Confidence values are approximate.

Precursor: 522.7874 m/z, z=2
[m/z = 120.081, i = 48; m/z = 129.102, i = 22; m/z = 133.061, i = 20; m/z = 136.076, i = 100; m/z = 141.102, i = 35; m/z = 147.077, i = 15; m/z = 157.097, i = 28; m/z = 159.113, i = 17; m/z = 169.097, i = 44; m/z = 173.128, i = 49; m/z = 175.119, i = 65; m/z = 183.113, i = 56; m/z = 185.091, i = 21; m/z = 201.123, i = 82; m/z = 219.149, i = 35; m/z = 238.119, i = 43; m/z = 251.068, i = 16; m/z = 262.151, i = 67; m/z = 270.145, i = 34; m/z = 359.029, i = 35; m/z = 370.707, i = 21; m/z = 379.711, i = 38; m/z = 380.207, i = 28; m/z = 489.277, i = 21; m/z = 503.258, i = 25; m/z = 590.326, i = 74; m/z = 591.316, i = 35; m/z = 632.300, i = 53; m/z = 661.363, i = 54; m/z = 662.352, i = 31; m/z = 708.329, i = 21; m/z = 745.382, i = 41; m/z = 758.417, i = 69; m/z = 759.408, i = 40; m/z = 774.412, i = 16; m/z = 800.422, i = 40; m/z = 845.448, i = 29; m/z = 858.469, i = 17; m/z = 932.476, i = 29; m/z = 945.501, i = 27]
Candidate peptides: {"VSLLEEQAR": "confident"}
Calculated mass: 1043.5611 Da
Intensity explained: 19%
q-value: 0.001
Protein: Diphthamide synthase domain-containing protein (GCM10007049_25300, A0A918Q577)
Protein positions: 50-58
Labelled peaks: 159.113 is a2, 169.097 is b2-H2O, 175.119 is y1, 503.258 is y4, 632.300 is y5, 745.382 is y6, 858.469 is y7, 945.501 is y8

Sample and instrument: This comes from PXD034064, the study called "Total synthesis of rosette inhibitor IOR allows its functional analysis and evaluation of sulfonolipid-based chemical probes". The study examines the function and protein binding partners of the bacterial sulfonolipid IOR-1A, an inhibitor of rosette formation in the choanoflagellate Salpingoeca rosetta. Synthetic photoaffinity IOR probes were applied to live cells or lysates of S. rosetta and of the bacteria Algoriphagus machipongonensis and Echinicola pacifica. After UV crosslinking, probe-bound proteins were enriched and identified by chemical proteomics. Digestion enzyme: trypsin.